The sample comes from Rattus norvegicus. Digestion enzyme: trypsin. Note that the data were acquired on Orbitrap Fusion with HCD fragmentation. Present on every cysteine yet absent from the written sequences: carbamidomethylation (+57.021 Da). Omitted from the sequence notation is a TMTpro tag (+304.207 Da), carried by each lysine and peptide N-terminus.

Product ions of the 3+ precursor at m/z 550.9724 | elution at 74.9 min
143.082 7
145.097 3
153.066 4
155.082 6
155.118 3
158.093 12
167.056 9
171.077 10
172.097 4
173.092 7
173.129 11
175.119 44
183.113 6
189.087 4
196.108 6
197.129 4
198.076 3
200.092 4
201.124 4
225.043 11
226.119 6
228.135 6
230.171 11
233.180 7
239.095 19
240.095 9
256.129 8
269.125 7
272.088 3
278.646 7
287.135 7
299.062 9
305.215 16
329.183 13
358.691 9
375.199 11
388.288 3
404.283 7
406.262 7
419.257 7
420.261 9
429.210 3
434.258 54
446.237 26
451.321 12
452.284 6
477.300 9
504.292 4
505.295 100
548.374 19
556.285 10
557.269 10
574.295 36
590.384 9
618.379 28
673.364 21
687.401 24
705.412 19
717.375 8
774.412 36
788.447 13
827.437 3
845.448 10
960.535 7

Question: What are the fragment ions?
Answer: 505.295 is b2, 434.258 is b1, 175.119 is y1, 574.295 is y5, 774.412 is y7, 618.379 is b3, 446.237 is y4, 687.401 is b4-H2O, 673.364 is y6, 705.412 is b4, 305.215 is cleaved tag, 329.183 is int. TVQ, 788.447 is b5-H2O, 158.093 is y1-NH3, 375.199 is y3, 173.129 is int. LS-CO, 557.269 is y5-NH3, 171.077 is int. ST-H2O, 556.285 is y5-H2O, 845.448 is y8, 590.384 is a3, 477.300 is a2, 278.646 is y5-H2O²⁺, 287.135 is y2-NH3, 143.082 is int. AA, 406.262 is a1, 960.535 is b7-H2O, 173.092 is int. TA, 228.135 is int. VQ, 155.082 is int. TA-H2O, 183.113 is int. LS-H2O, 201.124 is int. LS, 189.087 is int. ST, 827.437 is y8-H2O, 145.097 is int. TA-CO, 429.210 is y4-NH3

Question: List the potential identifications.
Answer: EALSTATVQAAER
Certainty: confident, 99%
Other possibilities: none

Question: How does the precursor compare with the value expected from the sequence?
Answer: Computed m/z 550.9709, giving +2.7 ppm error.

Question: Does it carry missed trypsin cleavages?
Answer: No missed cleavages.

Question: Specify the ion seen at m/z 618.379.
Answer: The signal at m/z 618.379 is annotated b3: the first 3 residues (EAL), charge 1+.

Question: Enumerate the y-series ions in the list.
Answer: y1, y3, y4, y5, y6, y7 and y8.